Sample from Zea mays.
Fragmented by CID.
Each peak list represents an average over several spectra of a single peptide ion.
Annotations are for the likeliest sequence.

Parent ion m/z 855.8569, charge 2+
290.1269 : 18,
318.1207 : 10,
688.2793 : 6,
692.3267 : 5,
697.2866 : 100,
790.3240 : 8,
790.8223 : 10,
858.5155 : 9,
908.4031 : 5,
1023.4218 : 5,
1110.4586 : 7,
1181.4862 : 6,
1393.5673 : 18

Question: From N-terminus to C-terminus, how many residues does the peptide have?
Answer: Residue count: 15.

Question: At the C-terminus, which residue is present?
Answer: Residue: lysine (K).

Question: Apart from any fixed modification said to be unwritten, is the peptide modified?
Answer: Modifications to report: none.

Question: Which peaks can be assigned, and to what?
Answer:
| m/z | ion |
|---|---|
| 692.3267 | y6 |
| 908.4031 | y8 +TD |
| 1023.4218 | y9 +D |
| 1110.4586 | y10 +S |
| 1181.4862 | y11 +A |
| 1393.5673 | y13 +PD |
| 697.2866 | y13^2 |
| 790.3240 | y14^2 +W |
| 318.1207 | b2 +MW |
| 290.1269 | a2 |
| 790.8223 | y14^2 isotope |

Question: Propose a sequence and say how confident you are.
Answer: {"MWPDASDTDASSHYK": 0.99}

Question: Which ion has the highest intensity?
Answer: m/z 697.2866, ion y13^2, the last 13 residues (PDASDTDASSHYK), charge 2+.

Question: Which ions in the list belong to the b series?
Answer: b2.